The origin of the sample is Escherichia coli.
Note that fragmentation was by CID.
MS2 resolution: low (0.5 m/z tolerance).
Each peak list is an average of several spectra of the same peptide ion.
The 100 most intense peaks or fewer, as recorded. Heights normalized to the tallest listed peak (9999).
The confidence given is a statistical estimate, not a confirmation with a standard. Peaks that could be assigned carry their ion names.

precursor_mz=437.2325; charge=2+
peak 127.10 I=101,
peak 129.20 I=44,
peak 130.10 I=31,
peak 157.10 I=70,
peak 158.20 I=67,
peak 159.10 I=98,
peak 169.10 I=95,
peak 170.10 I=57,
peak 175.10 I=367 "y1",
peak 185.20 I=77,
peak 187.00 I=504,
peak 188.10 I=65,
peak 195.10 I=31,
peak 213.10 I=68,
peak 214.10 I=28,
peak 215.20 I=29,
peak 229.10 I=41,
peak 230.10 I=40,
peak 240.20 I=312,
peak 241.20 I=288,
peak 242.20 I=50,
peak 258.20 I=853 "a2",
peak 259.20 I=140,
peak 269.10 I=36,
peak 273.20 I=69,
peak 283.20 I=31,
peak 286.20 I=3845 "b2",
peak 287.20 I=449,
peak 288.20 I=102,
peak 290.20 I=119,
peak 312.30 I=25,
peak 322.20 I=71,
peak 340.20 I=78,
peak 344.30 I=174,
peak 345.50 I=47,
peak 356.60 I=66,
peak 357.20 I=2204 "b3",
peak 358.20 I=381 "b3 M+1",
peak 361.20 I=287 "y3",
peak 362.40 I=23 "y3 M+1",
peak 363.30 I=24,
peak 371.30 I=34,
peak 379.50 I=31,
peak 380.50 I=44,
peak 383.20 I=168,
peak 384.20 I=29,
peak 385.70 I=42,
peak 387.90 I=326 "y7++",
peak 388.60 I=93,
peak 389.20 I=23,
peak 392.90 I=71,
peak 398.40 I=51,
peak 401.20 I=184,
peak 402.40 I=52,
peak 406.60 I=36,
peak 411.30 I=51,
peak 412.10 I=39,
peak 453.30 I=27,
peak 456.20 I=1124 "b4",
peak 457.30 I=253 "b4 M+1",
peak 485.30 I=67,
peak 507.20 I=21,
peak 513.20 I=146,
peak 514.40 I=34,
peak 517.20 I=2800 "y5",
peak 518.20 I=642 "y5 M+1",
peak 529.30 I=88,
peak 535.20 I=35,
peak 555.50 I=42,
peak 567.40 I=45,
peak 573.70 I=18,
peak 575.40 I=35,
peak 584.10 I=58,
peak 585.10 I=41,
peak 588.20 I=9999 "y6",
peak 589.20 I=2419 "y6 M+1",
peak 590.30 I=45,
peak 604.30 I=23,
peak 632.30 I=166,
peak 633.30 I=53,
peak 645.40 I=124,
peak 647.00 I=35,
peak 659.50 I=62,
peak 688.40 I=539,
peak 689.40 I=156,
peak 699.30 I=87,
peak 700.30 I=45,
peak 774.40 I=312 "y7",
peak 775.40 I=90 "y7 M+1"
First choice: VWAVGADR
Conf.: 99%
Formula: C39H60N12O11; Monoisotopic mass: 872.4505 Da; Backbone bonds with an ion: 6 of 7; Order not fixed by the main ion series: A6-D7